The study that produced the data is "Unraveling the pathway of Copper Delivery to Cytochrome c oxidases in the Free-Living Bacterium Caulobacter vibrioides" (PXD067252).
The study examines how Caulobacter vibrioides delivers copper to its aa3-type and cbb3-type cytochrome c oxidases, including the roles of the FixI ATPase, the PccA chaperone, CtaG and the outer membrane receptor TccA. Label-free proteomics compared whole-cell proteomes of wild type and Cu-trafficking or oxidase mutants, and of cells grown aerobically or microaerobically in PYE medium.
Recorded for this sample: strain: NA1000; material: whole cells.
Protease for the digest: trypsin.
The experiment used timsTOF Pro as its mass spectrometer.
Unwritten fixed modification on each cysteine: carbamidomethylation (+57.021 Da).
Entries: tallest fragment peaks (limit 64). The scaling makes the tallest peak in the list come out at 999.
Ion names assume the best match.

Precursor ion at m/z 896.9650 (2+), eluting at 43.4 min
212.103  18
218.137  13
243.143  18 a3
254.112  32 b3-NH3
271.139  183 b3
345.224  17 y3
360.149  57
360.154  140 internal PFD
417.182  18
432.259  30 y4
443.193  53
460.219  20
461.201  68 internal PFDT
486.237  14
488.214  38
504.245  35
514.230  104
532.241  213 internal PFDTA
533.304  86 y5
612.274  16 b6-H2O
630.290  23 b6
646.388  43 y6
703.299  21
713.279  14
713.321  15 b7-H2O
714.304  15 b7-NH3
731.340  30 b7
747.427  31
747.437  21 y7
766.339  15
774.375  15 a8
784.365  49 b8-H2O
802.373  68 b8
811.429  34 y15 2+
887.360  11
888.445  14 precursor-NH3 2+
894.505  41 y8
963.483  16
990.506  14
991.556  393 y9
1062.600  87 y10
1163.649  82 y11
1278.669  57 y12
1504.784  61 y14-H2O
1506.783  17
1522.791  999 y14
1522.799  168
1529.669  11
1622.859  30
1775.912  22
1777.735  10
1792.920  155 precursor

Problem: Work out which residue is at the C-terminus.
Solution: Arginine, written R.

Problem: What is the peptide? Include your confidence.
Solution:
#1 NGVPFDTAPFTITSGIR (0.99)

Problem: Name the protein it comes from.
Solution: Serine hydroxymethyltransferase (glyA, Q9A8J6), residues 353 to 369.

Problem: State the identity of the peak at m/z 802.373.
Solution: That peak, m/z 802.373, is b8: the first 8 residues (NGVPFDTA), charge 1+.